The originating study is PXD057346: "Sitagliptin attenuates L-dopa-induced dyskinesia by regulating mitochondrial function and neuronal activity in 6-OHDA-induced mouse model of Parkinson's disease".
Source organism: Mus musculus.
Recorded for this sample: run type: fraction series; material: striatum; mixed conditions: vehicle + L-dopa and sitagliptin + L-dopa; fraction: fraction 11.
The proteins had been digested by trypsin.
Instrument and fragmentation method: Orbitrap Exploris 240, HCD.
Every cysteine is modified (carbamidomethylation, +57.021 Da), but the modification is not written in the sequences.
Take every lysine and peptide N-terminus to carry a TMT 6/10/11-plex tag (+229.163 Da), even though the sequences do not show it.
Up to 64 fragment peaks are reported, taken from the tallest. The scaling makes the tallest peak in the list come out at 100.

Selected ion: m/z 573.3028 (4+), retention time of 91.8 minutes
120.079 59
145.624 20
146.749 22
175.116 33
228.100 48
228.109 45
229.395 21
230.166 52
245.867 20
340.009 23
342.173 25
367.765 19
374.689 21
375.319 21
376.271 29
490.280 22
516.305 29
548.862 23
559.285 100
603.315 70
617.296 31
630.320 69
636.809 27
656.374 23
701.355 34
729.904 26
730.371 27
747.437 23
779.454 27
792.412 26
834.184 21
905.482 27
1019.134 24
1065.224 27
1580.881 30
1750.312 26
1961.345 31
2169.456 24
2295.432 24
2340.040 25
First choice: EAEAAMFHRLLFEELVR (0.99)
Mods: only the fixed ones; Formula: C101[13C]4H165N26[15N]O28S; Calculated monoisotopic mass: 2289.2143 Da; Error: -14.0 ppm; Share of listed intensity explained: 38%; Species: Mus musculus
Assigned peaks: {"immonium F": 120.079, "y1": 175.116, "tag ion": 230.166, "y4": 516.305, "b3": 559.285, "b4": 630.320, "b9 2+": 636.809, "y10 2+": 656.374, "b5": 701.355, "y11 2+": 729.904, "y6": 792.412}